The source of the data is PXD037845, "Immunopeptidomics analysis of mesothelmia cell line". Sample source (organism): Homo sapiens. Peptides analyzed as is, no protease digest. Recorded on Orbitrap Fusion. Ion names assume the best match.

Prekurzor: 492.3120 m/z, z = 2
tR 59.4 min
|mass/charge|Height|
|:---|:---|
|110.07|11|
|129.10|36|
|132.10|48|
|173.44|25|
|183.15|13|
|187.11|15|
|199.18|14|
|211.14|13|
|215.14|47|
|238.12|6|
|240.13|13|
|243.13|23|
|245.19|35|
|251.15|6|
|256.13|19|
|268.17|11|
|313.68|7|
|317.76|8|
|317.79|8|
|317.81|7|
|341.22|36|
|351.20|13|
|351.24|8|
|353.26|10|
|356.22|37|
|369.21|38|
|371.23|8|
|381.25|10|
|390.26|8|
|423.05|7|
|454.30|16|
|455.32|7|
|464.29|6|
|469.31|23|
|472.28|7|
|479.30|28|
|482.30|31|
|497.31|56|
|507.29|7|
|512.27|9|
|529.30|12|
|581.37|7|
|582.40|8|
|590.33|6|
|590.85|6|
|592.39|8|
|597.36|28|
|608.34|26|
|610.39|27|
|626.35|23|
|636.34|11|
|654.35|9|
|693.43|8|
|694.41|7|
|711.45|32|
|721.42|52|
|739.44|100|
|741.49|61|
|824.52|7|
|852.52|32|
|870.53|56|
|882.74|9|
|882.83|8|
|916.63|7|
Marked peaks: 132.10 is y1, 245.19 is y2, 455.32 is y4, 741.49 is y7, 870.53 is y8, 243.13 is b2, 371.23 is b3, 472.28 is b4, 529.30 is b5, 626.35 is b6, 313.68 is b6^2, 739.44 is b7, 852.52 is b8, 512.27 is b5-NH3, 608.34 is b6-H2O, 721.42 is b7-H2O, 215.14 is a2, 824.52 is a8, 183.15 is int(PL-CO), 211.14 is int(PL), 238.12 is int(TGP-H2O), 256.13 is int(TGP), 268.17 is int(GPL), 369.21 is int(TGPL), 381.25 is int(GPLL)
Peptide call: IEKTGPLLI (prob. 0.99)
PTMs: none | Calculated mass: 982.6063 Da | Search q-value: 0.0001 | Species: Homo sapiens